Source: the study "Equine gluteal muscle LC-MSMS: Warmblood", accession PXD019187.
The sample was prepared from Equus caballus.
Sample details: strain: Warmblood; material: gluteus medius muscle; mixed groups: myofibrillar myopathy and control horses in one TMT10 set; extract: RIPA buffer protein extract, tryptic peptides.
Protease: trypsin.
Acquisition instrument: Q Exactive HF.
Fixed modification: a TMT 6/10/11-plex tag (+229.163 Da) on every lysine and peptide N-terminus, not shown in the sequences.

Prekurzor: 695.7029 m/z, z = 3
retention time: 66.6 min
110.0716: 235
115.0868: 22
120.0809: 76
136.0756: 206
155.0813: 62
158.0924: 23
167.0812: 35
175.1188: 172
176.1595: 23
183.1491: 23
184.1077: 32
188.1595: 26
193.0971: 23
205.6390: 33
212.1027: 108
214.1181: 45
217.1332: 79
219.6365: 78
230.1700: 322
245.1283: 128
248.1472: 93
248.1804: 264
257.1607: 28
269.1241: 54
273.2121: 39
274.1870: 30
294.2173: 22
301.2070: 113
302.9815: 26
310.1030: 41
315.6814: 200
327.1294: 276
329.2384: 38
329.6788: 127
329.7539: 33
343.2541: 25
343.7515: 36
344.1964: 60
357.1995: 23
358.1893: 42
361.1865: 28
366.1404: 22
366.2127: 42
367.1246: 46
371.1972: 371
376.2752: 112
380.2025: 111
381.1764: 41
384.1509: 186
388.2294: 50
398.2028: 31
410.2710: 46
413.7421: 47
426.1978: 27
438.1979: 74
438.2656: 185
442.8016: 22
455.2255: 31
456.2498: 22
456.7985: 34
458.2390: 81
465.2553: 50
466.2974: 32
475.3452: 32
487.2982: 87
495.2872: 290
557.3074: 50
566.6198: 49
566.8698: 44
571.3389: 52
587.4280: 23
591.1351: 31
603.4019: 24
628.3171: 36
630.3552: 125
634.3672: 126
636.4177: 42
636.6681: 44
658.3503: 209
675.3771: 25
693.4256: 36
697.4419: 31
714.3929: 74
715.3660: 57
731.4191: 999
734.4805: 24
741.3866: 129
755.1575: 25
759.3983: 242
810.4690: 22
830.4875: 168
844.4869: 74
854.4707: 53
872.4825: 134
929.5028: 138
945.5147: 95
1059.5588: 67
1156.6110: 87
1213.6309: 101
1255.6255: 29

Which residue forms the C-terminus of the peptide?
That is arginine (R).

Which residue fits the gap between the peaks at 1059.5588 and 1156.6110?
The distance between the peaks is 97.0522, which fits the residue mass of proline (P), 97.0528.

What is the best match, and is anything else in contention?
AHGYTLGPNDVPFVNVR - 99%

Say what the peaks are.
110.0716  imm(H)
120.0809  imm(F)
136.0756  imm(Y)
155.0813  GP internal
158.0924  y1-17
175.1188  y1
184.1077  PN-28 internal
212.1027  PN internal
214.1181  VN internal
217.1332  PF-28 internal
219.6365  b2^2
230.1700  cleaved tag
245.1283  PF internal
248.1472  b3^2
257.1607  y2-17
269.1241  GPN internal
273.2121  a1
274.1870  y2
301.2070  b1
327.1294  PND internal
329.6788  b4^2
344.1964  VPF internal
361.1865  FVN internal
366.2127  y6^2
380.2025  b5^2
384.1509  GPND internal
388.2294  y3
410.2710  a2
426.1978  PNDV internal
438.2656  b2
456.2498  b7-18^2
458.2390  PFVN internal
465.2553  b7^2
487.2982  y4
495.2872  b3
557.3074  PFVNV internal
628.3171  b10^2
630.3552  a4
634.3672  y5
658.3503  b4
731.4191  y6
741.3866  b5-18
759.3983  b5
830.4875  y7
844.4869  a6
854.4707  b6-18
872.4825  b6
929.5028  b7
945.5147  y8
1059.5588  y9
1156.6110  y10
1213.6309  y11
1255.6255  b10

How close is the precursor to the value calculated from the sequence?
The calculated value is m/z 695.7075, and the resulting error is -6.6 ppm.